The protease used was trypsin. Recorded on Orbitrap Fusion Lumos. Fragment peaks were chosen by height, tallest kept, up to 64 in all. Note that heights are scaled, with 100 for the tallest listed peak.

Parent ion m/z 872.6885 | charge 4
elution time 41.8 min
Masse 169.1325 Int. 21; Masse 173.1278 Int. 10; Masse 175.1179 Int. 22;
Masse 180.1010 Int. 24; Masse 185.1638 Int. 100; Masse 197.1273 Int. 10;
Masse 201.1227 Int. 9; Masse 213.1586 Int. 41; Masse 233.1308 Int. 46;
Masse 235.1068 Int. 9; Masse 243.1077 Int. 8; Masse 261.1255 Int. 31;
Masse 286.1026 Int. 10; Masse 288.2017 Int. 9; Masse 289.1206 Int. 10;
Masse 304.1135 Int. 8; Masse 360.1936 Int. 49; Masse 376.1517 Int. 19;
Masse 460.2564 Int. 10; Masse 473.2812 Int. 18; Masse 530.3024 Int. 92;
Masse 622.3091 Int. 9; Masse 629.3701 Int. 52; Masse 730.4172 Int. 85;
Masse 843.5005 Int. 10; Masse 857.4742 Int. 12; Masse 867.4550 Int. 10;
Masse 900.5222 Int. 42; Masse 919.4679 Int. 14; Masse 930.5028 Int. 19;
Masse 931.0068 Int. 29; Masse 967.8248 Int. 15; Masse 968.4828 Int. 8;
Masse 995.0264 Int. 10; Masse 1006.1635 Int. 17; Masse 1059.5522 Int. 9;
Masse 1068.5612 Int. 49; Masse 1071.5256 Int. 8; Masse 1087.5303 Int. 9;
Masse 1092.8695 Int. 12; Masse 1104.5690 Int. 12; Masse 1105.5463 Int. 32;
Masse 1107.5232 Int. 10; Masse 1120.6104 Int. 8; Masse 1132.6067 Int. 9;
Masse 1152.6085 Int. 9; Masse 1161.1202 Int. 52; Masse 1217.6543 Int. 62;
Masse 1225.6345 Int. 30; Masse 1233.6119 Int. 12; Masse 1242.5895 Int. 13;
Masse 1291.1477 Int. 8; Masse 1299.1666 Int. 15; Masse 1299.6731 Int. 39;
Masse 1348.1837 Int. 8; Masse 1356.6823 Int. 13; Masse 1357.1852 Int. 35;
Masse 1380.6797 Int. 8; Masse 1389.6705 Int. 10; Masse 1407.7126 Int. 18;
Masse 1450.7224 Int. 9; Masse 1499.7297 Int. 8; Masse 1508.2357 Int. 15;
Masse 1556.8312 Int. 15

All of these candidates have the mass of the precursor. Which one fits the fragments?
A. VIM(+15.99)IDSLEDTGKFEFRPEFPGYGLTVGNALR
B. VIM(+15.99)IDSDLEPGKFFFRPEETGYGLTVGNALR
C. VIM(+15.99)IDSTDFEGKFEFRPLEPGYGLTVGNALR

Best fit: C

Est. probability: 0.99
Assignments: internal TV-CO at 173.13; y1 at 175.12; a2 at 185.16; internal TV at 201.12; b2 at 213.16; internal IM(+15.99)-CO at 233.13; internal GNA at 243.11; internal IM(+15.99) at 261.13; internal DST-H2O at 286.10; y2 at 288.20; internal DST at 304.11; b3 at 360.19; internal M(+15.99)ID at 376.15; b4 at 473.28; y5 at 530.30; y6 at 629.37; y7 at 730.42; y8 at 843.50; y9 at 900.52; y17++ at 930.50; y17++ isotope at 931.01; y18++ at 995.03; y19-H2O++ at 1059.55; y19++ at 1068.56; b18++ at 1071.53; y11 at 1120.61; y20++ at 1132.61; y21-NH3++ at 1152.61; y21++ at 1161.12; y12 at 1217.65; y22++ at 1225.63; y23++ at 1299.17; y23++ isotope at 1299.67; y24-NH3++ at 1348.18; y24++ at 1356.68; y24++ isotope at 1357.19; y26++ at 1450.72; b27++ at 1508.24; y15 at 1556.83